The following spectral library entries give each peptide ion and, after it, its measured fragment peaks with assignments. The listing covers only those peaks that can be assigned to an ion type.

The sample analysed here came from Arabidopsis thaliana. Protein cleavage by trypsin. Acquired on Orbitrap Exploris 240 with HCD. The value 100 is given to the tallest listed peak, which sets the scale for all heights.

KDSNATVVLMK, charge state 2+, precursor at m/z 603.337
129.103=100 (y1-H2O),
130.087=23 (y1-NH3),
147.113=54 (y1),
226.120=10 (b2-H2O),
227.102=5 (b2-NH3),
244.130=11 (b2),
260.144=5 (y2-H2O),
278.154=35 (y2),
349.679=4 (b7-H2O++),
358.682=3 (b7++),
391.238=14 (y3),
408.220=4 (b8++),
428.181=3 (b4-NH3),
490.306=10 (y4),
516.242=3 (b5),
589.379=4 (y5),
594.329=5 (precursor-H2O++),
594.826=16 (precursor-NH3++),
617.296=4 (b6),
690.426=7 (y6),
698.350=4 (b7-H2O),
699.340=4 (b7-NH3),
716.360=21 (b7),
761.468=7 (y7),
797.421=4 (b8-H2O),
798.412=5 (b8-NH3),
815.429=25 (b8),
875.503=3 (y8),
900.521=3 (a9),
910.508=5 (b9-H2O),
911.499=4 (b9-NH3),
928.515=19 (b9),
962.541=14 (y9),
1059.552=6 (b10),
1077.564=19 (y10)
ID confidence: very strong

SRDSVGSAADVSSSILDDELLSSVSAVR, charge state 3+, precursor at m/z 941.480
175.120=59 (y1),
258.109=11 (AAD internal),
345.226=17 (y3),
432.258=32 (y4),
473.718=28 (b10++),
523.249=17 (b11++),
531.323=16 (y5),
545.271=13 (b5),
566.771=13 (b12++),
618.361=33 (y6),
701.337=19 (b15-H2O++),
705.392=100 (y7),
760.369=12 (b8),
818.484=48 (y8),
831.403=19 (b9),
837.425=11 (y16-NH3++),
931.564=19 (y9),
946.431=40 (b10),
1002.985=9 (b20++),
1045.504=36 (b11),
1060.590=12 (y10),
1175.620=26 (y11),
1223.638=36 (y25-H2O++),
1288.598=23 (b14-H2O),
1290.653=53 (y12),
1306.602=17 (b14),
1403.742=39 (y13),
1419.676=15 (b15),
1420.691=21 (b15 M+1),
1532.779=12 (b16)
ID confidence: very strong

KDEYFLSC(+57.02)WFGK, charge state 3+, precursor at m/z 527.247
120.081=100 (immonium F),
129.102=19 (y1-H2O),
130.087=6 (y1-NH3),
133.043=7 (immonium C(cam)),
136.076=28 (immonium Y),
147.113=15 (y1),
159.092=15 (immonium W),
187.089=3 (b3++),
204.136=8 (y2),
244.131=4 (b2),
351.205=10 (y3),
408.144=3 (DEY internal),
536.233=4 (b4),
537.282=6 (y4),
683.304=13 (b5),
697.319=7 (y5),
784.346=13 (y6),
796.391=3 (b6),
897.431=3 (y7)
ID confidence: very strong

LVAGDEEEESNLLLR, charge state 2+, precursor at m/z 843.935
158.092=10 (y1-NH3),
175.120=94 (y1),
185.165=100 (a2),
213.160=72 (b2),
228.136=10 (VAG internal),
244.094=11 (AGD internal),
288.204=94 (y2),
401.288=13 (y3),
456.247=7 (b5),
715.446=26 (y6),
973.538=41 (y8),
1102.574=28 (y9),
1231.623=22 (y10),
1346.628=16 (y11),
1403.663=33 (y12),
1474.714=49 (y13)
ID confidence: very strong